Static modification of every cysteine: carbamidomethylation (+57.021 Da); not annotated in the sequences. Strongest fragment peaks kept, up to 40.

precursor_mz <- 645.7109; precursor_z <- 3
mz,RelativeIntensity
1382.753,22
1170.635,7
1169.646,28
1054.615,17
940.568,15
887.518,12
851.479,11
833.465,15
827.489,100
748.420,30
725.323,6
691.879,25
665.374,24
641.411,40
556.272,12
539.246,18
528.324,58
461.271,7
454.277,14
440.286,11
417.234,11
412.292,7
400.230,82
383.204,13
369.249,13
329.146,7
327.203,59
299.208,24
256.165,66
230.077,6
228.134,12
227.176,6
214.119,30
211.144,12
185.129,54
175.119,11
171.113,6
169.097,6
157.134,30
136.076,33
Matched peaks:
157.134	a2
171.113	internal LG
175.119	y1
185.129	b2
214.119	internal AAA
227.176	internal IL
228.134	internal NI
230.077	internal DN
256.165	b3
299.208	a4
327.203	b4
329.146	internal VDN
369.249	internal AAIL
383.204	y4-NH3
400.230	y4
412.292	a5
440.286	b5
528.324	y5
641.411	y6
691.879	y13++
748.420	y14++
827.489	y7
940.568	y8
1054.615	y9
1169.646	y10
1382.753	y13
Matches: {"LAAAILGGVDNIWIKPGAR": 0.99}
Modified residues: none
Molecular formula: C89H147N25O23
Calculated monoisotopic mass: 1934.1102 Da
Matched intensity: 80%

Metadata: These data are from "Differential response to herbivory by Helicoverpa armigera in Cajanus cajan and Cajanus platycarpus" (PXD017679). The sample derives from Cajanus cajan. The sample: material: leaf. The proteins underwent trypsin digestion. The instrument was Q Exactive HF.